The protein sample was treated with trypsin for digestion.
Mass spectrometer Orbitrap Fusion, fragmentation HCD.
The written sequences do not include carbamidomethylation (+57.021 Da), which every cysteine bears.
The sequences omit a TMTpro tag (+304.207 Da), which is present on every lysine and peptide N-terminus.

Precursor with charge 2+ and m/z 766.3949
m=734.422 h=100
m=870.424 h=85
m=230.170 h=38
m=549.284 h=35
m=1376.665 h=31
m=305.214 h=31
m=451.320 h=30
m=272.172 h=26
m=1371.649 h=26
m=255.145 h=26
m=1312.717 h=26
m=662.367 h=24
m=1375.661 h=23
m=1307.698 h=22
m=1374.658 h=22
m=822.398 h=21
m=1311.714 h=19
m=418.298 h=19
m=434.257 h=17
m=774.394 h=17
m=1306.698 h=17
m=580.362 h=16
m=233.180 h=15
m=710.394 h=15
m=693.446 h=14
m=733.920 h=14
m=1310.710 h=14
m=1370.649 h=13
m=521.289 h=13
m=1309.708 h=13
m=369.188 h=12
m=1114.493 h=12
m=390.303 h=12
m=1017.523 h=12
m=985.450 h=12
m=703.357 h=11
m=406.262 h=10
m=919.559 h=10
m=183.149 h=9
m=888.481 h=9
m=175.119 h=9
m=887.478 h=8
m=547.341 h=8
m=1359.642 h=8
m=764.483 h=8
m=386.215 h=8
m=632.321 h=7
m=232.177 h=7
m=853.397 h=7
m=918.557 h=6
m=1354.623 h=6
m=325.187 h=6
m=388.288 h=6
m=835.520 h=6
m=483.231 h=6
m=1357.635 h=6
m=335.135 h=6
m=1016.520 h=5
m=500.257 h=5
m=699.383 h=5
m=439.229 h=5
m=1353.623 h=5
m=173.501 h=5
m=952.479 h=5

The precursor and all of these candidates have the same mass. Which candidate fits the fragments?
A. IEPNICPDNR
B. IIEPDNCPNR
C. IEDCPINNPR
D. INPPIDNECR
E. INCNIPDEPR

(C)

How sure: near certain, 99%
Labelled peaks: 175.119: y1, 255.145: y2-NH3, 272.172: y2, 305.214: whole tag, 325.187: int. PIN, 369.188: y3-NH3, 386.215: y3, 390.303: a1, 418.298: b1, 439.229: int. PINN, 483.231: y4-NH3, 500.257: y4, 547.341: b2, 662.367: b3, 710.394: y6, 822.398: b4, 853.397: y7-NH3, 870.424: y7, 985.450: y8, 1114.493: y9